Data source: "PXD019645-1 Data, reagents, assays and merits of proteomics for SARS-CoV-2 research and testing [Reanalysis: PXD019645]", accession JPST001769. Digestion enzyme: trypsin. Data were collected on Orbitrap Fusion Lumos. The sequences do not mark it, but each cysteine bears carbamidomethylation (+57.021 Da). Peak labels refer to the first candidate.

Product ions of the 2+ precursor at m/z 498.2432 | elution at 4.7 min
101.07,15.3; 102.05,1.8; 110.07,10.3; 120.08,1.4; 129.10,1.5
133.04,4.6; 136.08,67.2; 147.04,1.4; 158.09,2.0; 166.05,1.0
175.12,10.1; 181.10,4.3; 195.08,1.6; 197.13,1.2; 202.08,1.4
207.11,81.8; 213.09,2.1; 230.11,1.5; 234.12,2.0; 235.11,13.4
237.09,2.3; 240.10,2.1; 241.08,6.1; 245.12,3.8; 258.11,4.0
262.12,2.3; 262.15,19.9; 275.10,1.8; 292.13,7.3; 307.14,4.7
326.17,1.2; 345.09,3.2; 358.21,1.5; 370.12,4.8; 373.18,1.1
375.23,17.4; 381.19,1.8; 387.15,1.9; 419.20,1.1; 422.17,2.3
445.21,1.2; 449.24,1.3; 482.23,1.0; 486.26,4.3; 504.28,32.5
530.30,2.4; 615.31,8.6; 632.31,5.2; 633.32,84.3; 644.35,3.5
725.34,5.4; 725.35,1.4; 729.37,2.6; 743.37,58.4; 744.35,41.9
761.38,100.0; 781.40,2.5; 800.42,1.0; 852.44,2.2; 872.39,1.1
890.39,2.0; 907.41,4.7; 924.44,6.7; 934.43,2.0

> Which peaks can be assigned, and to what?
101.07 [Imm-Q], 102.05 [Imm-E], 136.08 [Imm-Y], 158.09 [y1-NH3], 175.12 [y1], 207.11 [a2], 230.11 [internal QE-CO], 235.11 [b2], 240.10 [internal QE-H2O], 245.12 [y2-NH3], 258.11 [internal QE], 262.15 [y2], 292.13 [internal YQ], 358.21 [y3-NH3], 375.23 [y3], 381.19 [y6++], 387.15 [internal QEE], 486.26 [y4-H2O], 504.28 [y4], 615.31 [y5-H2O], 633.32 [y5], 743.37 [y6-H2O], 744.35 [y6-NH3], 761.38 [y6], 907.41 [y7-NH3], 924.44 [y7]

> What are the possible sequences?
AYQEELSR
Match confidence: high
Also possible: none in contention
Further peaks fit a co-eluting peptide: HNFLQAHNGQGLR (3+, m/z 497.92): 530.30 [y5], 644.35 [y6], 781.40 [y7], 852.44 [y8]